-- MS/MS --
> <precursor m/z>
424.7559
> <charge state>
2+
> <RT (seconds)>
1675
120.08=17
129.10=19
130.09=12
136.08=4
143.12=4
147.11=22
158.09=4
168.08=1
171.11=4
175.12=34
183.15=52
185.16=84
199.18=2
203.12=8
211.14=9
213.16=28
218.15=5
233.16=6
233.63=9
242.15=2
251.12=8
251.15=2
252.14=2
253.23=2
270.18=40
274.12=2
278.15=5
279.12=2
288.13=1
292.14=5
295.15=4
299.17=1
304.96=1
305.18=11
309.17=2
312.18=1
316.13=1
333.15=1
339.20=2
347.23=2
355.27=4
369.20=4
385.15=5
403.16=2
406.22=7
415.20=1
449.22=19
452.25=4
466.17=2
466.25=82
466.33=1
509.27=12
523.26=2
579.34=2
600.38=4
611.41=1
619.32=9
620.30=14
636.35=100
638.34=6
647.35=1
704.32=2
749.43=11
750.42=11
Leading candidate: VIGLPGHR (99%)
Precursor error: -6.6 ppm | Cleavages seen: 7 of 7 | Protein: RING finger protein 17 (Rnf17, Q99MV7) | Residues: 772-779
Ions assigned: 143.12 [int. IG-CO]; 158.09 [y(1)-NH3]; 171.11 [int. IG]; 175.12 [y(1)]; 183.15 [int. LP-CO]; 185.16 [a(2)]; 211.14 [int. LP]; 213.16 [b(2)]; 233.63 [y(4)++]; 270.18 [b(3)]; 292.14 [int. PGH]; 295.15 [y(2)-NH3]; 312.18 [y(2)]; 369.20 [y(3)]; 449.22 [y(4)-NH3]; 466.25 [y(4)]; 579.34 [y(5)]; 636.35 [y(6)]; 749.43 [y(7)]

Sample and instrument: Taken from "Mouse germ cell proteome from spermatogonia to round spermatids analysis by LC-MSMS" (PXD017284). Species sampled: Mus musculus. Recorded for this sample: material: male germ cells; fraction: fraction 5. Cleavage enzyme: trypsin. Data were collected with HCD fragmentation on Q Exactive HF.